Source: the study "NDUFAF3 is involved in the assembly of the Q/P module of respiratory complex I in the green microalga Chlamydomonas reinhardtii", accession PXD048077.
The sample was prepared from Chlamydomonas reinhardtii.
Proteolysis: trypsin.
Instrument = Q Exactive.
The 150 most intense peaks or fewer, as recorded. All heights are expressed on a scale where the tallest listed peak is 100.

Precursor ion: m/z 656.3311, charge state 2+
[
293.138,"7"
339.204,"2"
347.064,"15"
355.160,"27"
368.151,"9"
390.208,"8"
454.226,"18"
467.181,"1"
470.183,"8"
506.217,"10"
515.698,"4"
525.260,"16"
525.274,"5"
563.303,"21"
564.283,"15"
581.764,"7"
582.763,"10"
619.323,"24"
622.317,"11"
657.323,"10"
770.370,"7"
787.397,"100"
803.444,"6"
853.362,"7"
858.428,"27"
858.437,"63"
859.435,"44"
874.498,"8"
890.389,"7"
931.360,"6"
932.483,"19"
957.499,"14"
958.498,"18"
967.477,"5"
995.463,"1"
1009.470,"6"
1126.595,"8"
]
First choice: ADPAVAPALDSER
Estimated confidence: 99%
Lower-ranked matches: none close
Elemental formula: C55H90N16O21 | Monoisotopic mass: 1310.6466 Da | Error: +0.8 ppm | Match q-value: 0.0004 | Organism: Chlamydomonas reinhardtii
Explained peaks:
- int. PAVA, 339.204
- b4, 355.160
- b5, 454.226
- y4, 506.217
- b6, 525.260
- y11(2+), 563.303
- b7, 622.317
- y7-NH3, 770.370
- y7, 787.397
- y8, 858.428
- y9, 957.499